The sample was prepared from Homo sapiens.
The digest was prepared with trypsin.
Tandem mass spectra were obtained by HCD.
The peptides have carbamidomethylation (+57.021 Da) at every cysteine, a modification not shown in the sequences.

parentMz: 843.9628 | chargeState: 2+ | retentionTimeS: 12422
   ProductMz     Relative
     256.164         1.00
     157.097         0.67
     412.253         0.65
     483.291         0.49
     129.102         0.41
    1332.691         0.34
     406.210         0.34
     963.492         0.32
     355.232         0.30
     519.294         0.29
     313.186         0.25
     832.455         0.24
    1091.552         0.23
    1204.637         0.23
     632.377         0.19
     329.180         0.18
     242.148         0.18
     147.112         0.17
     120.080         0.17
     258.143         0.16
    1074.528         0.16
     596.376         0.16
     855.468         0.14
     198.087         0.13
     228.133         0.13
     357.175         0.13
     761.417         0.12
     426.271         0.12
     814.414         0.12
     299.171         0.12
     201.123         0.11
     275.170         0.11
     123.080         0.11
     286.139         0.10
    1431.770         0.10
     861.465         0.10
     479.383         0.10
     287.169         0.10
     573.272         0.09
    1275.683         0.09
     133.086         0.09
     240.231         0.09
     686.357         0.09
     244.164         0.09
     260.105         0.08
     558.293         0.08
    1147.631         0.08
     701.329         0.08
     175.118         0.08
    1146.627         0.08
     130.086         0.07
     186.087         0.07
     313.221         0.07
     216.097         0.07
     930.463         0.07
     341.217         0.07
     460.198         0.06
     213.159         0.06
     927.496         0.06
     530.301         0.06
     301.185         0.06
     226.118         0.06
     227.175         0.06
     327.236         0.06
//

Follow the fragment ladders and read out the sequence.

Taking the precursor at m/z 843.9628 with its charge of 2+, we get a neutral mass of 1685.911 Da.

y series | from C-terminus | start H2O + H+ (19.018):
y1 147.112: +128.094 = K
y2 275.170: +128.058 = Q
y3 406.210: +131.040 = M
y4 519.294: +113.084 = L/I
y5 632.377: +113.083 = L/I
y6 761.417: +129.040 = E
y7 832.455: +71.038 = A
y8 963.492: +131.037 = M
y9 1091.552: +128.060 = Q
y10 1204.637: +113.085 = L/I
y11 1275.683: +71.046 = A
y12 1332.691: +57.008 = G
y13 1431.770: +99.079 = V
Between the last y ion and the whole peptide (MH+): 255.15 = an open gap

The b ladder begins at 1.007 (a proton) and is read from the N-terminus:
b? 157.097: +156.090 = possibly R, or G + V
b? 256.164: +99.067 = V
b? 355.232: +99.068 = V
b? 412.253: +57.021 = G
b? 483.291: +71.038 = A
b? 596.376: +113.085 = L/I
b? 855.468: +259.092 = possibly C(+57.02) + V, or M + Q

Putting the steps together: <156.090>VVGALQMAELLMQK. This is not a full sequence. I and L are not distinguished.

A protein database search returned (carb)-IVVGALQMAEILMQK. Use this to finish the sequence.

156.090: (carb)-I, 156.090 by calculation
Peptide mass: 1685.921 Da (calculated).

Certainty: confident
Labelled peaks: 147.112 = y1 | 275.170 = y2 | 406.210 = y3 | 519.294 = y4 | 632.377 = y5 | 761.417 = y6 | 832.455 = y7 | 963.492 = y8 | 1091.552 = y9 | 1204.637 = y10 | 1275.683 = y11 | 1332.691 = y12 | 1431.770 = y13 | 157.097 = b1 | 256.164 = b2 | 355.232 = b3 | 412.253 = b4 | 483.291 = b5 | 596.376 = b6 | 855.468 = b8 | 130.086 = y1-NH3 | 258.143 = y2-NH3 | 1074.528 = y9-NH3 | 129.102 = a1 | 327.236 = a3 | 227.175 = IL internal | 228.133 = VGA internal | 242.148 = LQ internal | 260.105 = QM internal | 313.186 = ALQ internal | 341.217 = VGAL internal